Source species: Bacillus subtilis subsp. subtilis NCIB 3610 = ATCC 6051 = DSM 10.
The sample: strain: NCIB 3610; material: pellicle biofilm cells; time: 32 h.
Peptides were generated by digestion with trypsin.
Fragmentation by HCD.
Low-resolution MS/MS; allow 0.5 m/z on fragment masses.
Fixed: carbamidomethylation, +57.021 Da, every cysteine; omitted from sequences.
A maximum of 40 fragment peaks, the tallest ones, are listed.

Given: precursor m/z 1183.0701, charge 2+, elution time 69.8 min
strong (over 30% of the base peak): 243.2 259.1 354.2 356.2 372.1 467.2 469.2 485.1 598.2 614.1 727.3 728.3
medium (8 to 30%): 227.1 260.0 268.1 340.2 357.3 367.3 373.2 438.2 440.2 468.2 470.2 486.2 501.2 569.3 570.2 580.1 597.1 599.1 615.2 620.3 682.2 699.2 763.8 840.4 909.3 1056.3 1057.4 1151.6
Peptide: EEILLEIPMQIFCESEQEK
Confidence in the match: 0.99
Competing matches: none close
Mods: only the fixed ones; Calculated mass: 2364.1229 Da; Precursor error: +1.2 ppm; Intensity explained: 48%; Cleavages seen: 9 of 18; Protein: Uncharacterized protein YlbN (ylbN, O34445); Order not shown by the fragments: P8-I11, C13-E14, S15-K19
Peaks accounted for: y5+ at 620.3, y7+ at 909.3, y8+ at 1056.3, b2+ at 259.1, b3+ at 372.1, b4+ at 485.1, b5+ at 598.2, b6+ at 727.3, b7+ at 840.4, b4-H2O+ at 467.2, b3+ iso1 at 373.2, b4+ iso1 at 486.2, b5+ iso1 at 599.1, y8+ iso1 at 1057.4